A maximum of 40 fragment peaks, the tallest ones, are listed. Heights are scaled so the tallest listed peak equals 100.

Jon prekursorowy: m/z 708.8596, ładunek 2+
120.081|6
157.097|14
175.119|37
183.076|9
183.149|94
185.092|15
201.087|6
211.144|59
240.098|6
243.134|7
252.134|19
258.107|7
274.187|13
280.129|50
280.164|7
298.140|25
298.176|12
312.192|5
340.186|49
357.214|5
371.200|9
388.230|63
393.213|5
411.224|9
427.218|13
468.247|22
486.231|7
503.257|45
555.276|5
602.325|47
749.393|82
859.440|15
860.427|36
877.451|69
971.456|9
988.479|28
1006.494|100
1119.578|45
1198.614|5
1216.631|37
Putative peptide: [Acetyl]-ASPLEQFVDNVR (99%)
Mods: acetylation on the N-terminus | Theoretical neutral mass: 1415.7045 Da | Precursor error: +0.1 ppm | Explained intensity: 96% | Bond coverage: 10 of 11 | Protein: COP9 signalosome complex subunit 3 (LOC118263240, A0A2H1VGU3) | Position in protein: 2-13 | Protein's organism: Spodoptera frugiperda | Stretches of unproven order: A1-S2
Peak labels:
immonium F: 120.081
int. SP-CO: 157.097
y1: 175.119
b2-H2O: 183.076
int. PL-CO: 183.149
int. SP: 185.092
b2: 201.087
int. PL: 211.144
int. EQ-H2O: 240.098
int. LE: 243.134
int. EQ: 258.107
y2: 274.187
b3-H2O: 280.129
int. SPL-H2O: 280.164
b3: 298.140
int. SPL: 298.176
int. PLE: 340.186
y3-NH3: 371.200
y3: 388.230
b4-H2O: 393.213
b4: 411.224
int. SPLE: 427.218
int. PLEQ: 468.247
y4-NH3: 486.231
y4: 503.257
y5: 602.325
y6: 749.393
y7-H2O: 859.440
y7-NH3: 860.427
y7: 877.451
y8-H2O: 988.479
y8: 1006.494
y9: 1119.578
y10-H2O: 1198.614
y10: 1216.631

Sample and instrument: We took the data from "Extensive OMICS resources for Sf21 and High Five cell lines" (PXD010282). The study's record names Spodoptera frugiperda and Trichoplusia ni. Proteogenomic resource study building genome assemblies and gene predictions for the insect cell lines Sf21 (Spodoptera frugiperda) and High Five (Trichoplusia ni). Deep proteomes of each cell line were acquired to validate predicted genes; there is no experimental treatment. Recorded for this sample: strain: Sf21; material: cells; extract: tryptic peptides, high pH reversed-phase prefractionated; method: MaxQuant Andromeda peak list, HCD FTMS. Proteins were digested with trypsin. Peaks come from MaxQuant's processed lists, in which most multiply charged fragments are given as 1+.